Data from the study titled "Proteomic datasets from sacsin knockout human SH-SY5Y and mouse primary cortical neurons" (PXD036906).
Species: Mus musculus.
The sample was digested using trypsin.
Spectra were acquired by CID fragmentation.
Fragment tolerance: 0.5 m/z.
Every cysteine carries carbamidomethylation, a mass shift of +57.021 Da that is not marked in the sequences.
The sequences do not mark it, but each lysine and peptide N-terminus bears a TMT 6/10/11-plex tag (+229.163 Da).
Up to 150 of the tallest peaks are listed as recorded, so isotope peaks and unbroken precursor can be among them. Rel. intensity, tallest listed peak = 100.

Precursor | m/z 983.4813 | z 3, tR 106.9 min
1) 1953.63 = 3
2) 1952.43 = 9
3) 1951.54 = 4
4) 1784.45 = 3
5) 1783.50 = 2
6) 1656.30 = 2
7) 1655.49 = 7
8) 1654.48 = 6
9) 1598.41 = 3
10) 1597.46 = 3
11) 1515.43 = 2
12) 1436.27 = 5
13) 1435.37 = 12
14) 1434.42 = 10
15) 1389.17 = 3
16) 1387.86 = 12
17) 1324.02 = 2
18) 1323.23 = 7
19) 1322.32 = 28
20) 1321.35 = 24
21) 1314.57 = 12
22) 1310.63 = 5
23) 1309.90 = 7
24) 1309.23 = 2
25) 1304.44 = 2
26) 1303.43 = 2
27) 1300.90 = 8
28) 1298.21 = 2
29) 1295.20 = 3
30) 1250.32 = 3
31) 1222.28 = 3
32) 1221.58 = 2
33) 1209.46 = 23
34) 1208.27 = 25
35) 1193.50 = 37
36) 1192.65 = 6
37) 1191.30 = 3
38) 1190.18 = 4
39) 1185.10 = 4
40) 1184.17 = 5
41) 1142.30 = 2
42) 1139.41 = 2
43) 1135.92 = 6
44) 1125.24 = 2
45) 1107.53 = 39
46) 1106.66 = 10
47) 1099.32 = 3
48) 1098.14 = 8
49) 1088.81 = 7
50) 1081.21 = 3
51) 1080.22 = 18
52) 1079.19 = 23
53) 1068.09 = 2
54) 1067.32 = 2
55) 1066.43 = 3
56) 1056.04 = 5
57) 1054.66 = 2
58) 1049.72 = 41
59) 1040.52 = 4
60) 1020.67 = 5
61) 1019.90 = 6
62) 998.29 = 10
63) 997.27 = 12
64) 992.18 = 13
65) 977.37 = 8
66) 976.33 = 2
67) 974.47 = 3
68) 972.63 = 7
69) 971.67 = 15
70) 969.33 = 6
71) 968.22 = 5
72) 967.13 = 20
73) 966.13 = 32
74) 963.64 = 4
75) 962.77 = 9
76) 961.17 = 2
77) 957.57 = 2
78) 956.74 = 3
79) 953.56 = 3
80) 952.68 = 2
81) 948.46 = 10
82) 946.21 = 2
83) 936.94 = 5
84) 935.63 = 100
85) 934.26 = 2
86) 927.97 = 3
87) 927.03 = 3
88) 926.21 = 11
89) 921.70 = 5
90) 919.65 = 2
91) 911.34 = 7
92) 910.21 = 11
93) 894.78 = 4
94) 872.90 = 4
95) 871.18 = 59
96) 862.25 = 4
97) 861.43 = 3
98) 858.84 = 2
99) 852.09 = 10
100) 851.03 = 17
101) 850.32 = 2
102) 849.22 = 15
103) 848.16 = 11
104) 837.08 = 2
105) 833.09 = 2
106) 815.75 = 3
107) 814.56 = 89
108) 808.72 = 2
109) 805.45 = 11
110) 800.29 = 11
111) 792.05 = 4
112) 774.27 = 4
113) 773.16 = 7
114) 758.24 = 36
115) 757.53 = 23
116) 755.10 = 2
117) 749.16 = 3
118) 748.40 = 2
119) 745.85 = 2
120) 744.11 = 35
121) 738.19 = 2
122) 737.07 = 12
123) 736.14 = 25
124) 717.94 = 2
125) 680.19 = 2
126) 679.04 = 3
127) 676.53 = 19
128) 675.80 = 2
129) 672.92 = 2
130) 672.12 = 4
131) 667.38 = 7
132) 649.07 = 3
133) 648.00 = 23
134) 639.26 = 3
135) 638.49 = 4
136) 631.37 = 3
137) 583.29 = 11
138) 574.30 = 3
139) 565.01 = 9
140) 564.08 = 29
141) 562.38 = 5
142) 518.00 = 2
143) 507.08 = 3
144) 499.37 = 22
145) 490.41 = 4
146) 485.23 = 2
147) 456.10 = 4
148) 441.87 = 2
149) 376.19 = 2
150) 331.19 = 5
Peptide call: TPPFTHSPAEGYILELDDGDGGQFR (prob. 99%)
Mods: only the fixed ones
Elemental formula: C129[13C]4H195N32[15N]O43
Monoisotopic mass: 2947.4191 Da
Mass error: +1.0 ppm
Cleavages seen: 17 of 24
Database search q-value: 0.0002
From protein: Tripartite motif-containing protein 67 (Trim67, Q505D9)
Location: 521-545
Precursor neutral mass: 2947.422 Da
Stretches of unproven order: T1-F4, P8-A9, G21-F24
Annotated peaks:
- y5, 564.08
- y6 +D, 679.04
- y7 +G, 736.14
- y8 +D, 851.03
- y9 +D, 966.13
- y10 +L, 1079.19
- y11 +E, 1208.27
- y12 +L, 1321.35
- y13 +I, 1434.42
- y14 +Y, 1597.46
- y15 +G, 1654.48
- y16 +E, 1783.50
- y18^2 +PA, 976.33
- y19^2 +S, 1019.90
- b4, 672.12
- b5 +T, 773.16
- b6 +H, 910.21
- b7 +S, 997.27
- b7^2, 499.37
- b9^2 +PA, 583.29
- b10^2 +E, 648.00
- b11^2 +G, 676.53
- b12^2 +Y, 758.24
- b13^2 +I, 814.56
- b14^2 +L, 871.18
- b15^2 +E, 935.63
- b16^2 +L, 992.18
- b17^2 +D, 1049.72
- b18^2 +D, 1107.53
- b20^2 +GD, 1193.50
- b24^2, 1387.86
- b13-18^2, 805.45
- b15-18^2, 926.21
- a7, 969.33
- y24-17^2 or y24-18^2, 1300.90
- precursor-18^3, 977.37
- y5 isotope, 565.01
- y7 isotope, 737.07
- y8 isotope, 852.09
- b6 isotope, 911.34
- y9 isotope, 967.13
- y10 isotope, 1080.22
- y11 isotope, 1209.46
- y13 isotope, 1435.37
- y14 isotope, 1598.41
- y15 isotope, 1655.49